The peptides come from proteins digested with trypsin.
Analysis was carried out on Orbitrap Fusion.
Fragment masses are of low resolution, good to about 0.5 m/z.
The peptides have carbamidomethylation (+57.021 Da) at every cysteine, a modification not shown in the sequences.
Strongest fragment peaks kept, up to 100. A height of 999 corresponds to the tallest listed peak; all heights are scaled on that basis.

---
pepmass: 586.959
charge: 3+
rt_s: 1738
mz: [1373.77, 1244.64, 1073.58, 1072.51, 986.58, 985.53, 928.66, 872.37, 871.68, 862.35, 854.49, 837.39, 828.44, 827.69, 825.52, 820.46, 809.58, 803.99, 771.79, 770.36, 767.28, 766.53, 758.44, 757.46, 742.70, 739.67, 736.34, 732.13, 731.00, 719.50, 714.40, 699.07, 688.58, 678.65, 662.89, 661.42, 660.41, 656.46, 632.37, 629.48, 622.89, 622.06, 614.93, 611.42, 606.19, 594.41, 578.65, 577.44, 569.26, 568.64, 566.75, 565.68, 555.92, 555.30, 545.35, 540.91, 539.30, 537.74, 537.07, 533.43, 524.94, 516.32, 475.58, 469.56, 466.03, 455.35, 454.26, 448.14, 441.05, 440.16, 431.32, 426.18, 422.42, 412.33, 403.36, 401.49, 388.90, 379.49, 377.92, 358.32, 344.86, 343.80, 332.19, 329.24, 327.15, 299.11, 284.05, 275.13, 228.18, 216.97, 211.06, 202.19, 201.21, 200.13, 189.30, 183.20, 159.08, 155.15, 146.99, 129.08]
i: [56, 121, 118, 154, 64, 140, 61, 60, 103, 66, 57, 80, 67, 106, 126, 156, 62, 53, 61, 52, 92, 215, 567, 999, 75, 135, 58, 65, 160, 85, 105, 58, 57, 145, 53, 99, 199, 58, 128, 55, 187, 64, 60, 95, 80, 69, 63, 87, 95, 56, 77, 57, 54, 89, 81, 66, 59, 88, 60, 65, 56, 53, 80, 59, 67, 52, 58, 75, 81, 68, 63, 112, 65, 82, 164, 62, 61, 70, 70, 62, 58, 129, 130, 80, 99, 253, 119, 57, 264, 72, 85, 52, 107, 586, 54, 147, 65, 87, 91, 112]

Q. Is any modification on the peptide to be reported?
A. None.

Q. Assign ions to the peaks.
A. 146.99 (y(1) +K), 275.13 (y(2) +K), 332.19 (y(3) +G), 403.36 (y(4) +A), 516.32 (y(5) +L), 660.41 (y(7) +GS), 757.46 (y(8) +P), 985.53 (y(10) +NN), 329.24 (y(10)^3+), 1072.51 (y(11) +S), 594.41 (y(12)^2+ +D), 1244.64 (y(13) +G), 622.89 (y(13)^2+), 1373.77 (y(14) +E), 731.00 (y(15)^2+ +S), 766.53 (y(16)^2+ +A), 228.18 (b(2) +NL), 299.11 (b(3) +A), 714.40 (b(15)^2+), 129.08 (y(1)-18), 854.49 (y(9)-17), 211.06 (b(2)-17), 555.30 (b(6)-17), 200.13 (a(2)), 661.42 (y(7) iso1), 758.44 (y(8) iso1), 986.58 (y(10) iso1), 1073.58 (y(11) iso1)

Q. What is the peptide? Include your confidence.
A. NLASEGDSNNPGSLAGKK - 0.99

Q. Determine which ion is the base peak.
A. Identity of m/z 757.46: y(8) - the last 8 residues (PGSLAGKK), charge 1+.

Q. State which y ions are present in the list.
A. y1, y2, y3, y4, y5, y7, y8, y10, y11, y12, y13, y14, y15 and y16.

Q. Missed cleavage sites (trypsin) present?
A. Uncut after K17; total 1.